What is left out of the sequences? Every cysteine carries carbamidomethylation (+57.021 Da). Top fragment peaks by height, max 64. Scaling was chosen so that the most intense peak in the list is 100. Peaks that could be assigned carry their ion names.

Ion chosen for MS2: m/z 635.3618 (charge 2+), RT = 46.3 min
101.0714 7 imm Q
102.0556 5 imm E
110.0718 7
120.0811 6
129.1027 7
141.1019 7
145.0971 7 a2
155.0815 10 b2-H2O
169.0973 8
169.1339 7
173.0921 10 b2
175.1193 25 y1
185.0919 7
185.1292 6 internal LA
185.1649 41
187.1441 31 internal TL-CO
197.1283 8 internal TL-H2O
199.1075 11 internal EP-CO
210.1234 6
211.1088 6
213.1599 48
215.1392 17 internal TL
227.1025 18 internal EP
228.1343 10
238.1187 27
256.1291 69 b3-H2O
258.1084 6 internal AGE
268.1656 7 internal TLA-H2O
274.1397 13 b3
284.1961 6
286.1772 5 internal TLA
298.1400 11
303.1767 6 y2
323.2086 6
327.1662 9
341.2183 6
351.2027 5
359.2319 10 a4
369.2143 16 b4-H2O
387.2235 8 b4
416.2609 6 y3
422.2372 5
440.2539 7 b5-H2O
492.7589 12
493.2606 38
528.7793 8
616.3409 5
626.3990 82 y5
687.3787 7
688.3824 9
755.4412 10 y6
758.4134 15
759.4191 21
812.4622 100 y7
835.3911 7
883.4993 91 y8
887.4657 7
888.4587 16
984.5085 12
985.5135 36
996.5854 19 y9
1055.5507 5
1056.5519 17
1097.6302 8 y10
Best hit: ATTLAGEPILQR
Est. probability: 99%
Chemical formula: C55H96N16O18; Precursor mass error: +0.2 ppm; Intensity explained: 58%; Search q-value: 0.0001; Taxon: Myxococcus xanthus

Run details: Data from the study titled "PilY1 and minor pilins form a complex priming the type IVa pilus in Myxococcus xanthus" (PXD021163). Sampled organism(s): Myxococcus xanthus DK 1622. Sample details: strain: DK1622 derivative. The digest was prepared with trypsin. These spectra were measured on Q Exactive.